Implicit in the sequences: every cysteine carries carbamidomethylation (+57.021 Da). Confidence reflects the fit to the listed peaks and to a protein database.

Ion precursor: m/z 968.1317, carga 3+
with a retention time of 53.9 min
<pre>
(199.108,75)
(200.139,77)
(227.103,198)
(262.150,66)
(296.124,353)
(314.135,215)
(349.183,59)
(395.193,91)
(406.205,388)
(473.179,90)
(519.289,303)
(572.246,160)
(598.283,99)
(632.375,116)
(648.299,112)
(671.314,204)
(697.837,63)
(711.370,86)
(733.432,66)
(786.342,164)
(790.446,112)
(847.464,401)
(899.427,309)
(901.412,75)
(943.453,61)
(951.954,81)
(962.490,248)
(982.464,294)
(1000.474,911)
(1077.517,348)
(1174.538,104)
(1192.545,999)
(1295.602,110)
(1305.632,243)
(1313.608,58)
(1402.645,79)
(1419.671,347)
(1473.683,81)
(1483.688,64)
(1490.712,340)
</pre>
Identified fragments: 262.150 [y2 +SR], 349.183 [y3 +S], 406.205 [y4 +G], 519.289 [y5 +L], 632.375 [y6 +I], 790.446 [y8 +GT], 847.464 [y9 +G], 962.490 [y10 +D], 1077.517 [y11 +D], 1192.545 [y12 +D], 1305.632 [y13 +I], 1419.671 [y14 +N], 1490.712 [y15 +A], 951.954 [y19(2+)], 473.179 [b4], 572.246 [b5 +V], 671.314 [b6 +V], 786.342 [b7 +D], 899.427 [b8 +L], 1000.474 [b9 +T], 1313.608 [b12 +PES], 1174.538 [y12-H2O], 1402.645 [y14-NH3], 1473.683 [y15-NH3], 982.464 [b9-H2O], 1295.602 [b12-H2O], 648.299 [b12-H2O(2+)], 697.837 [b13-H2O(2+)], 199.108 [int. TP], 227.103 [int. PE], 296.124 [int. PES-H2O], 314.135 [int. PES], 598.283 [int. PESVAN]
Candidate peptides:
1. YGHDVVDLTPESVANIDDDGGTILGSSR - 0.99
Modifications: none
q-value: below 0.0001
From protein: ATP-dependent 6-phosphofructokinase (pfkA, Q0RHK8)
Residues: 103-130
Organism: Frankia alni
Neutral mass: 2901.373 Da
Residues the ladder does not order: Y1-D4, P10-S12, G21-T22, S27-R28

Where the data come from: The analysed material came from Frankia alni ACN14a. Sample details: strain: ACN14a. The sample was digested using trypsin. What were the spectra measured on? Q Exactive.